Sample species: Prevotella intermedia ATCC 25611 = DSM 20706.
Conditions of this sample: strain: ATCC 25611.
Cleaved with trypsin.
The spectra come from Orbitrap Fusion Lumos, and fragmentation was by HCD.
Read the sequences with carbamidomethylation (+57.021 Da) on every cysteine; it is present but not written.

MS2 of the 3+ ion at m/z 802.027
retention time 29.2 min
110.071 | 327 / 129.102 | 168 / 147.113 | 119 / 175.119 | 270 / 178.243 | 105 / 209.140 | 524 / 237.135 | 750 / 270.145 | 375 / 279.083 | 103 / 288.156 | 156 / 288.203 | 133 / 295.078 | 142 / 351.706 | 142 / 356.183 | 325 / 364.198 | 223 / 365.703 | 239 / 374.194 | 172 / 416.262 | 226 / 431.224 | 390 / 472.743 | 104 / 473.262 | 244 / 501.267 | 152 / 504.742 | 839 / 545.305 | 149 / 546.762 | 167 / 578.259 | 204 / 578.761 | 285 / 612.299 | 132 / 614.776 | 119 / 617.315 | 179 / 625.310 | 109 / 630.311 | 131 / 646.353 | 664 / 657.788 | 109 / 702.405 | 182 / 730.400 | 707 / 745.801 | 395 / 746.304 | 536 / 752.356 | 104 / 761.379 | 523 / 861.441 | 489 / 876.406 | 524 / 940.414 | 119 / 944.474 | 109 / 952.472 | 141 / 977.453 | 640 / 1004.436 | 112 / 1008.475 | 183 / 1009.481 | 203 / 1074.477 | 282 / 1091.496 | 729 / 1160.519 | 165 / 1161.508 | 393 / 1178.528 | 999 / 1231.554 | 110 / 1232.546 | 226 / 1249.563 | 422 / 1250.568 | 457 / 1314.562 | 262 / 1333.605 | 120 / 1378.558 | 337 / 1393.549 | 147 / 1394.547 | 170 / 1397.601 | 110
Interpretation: HVHVSGLMM(+15.99)M(+15.99)ASNTDDTEQIR 0.98
Modified residues: oxidation on M9 and oxidation on M10
Theoretical neutral mass: 2403.0617 Da
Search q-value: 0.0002
Fragment assignments: imm H at 110.07 | y1 at 175.12 | a2 at 209.14 | b2 at 237.14 | internal MM(+15.99) at 279.08 | y2 at 288.20 | internal M(+15.99)M(+15.99) at 295.08 | b3-H2O at 356.18 | b7^2+ at 365.70 | b3 at 374.19 | y3 at 416.26 | b8^2+ at 431.22 | b4 at 473.26 | b9^2+ at 504.74 | y4 at 545.31 | b10^2+ at 578.26 | b10^2+ M+1 at 578.76 | b6 at 617.32 | y5 at 646.35 | a7 at 702.41 | b7 at 730.40 | y6 at 761.38 | b8 at 861.44 | y7 at 876.41 | b9-CH4SO at 944.47 | y8 at 977.45 | b9 at 1008.48 | b9 M+1 at 1009.48 | y9-NH3 at 1074.48 | y9 at 1091.50 | y10-H2O at 1160.52 | y10-NH3 at 1161.51 | y10 at 1178.53 | y11-H2O at 1231.55 | y11-NH3 at 1232.55 | y11 at 1249.56 | y11 M+1 at 1250.57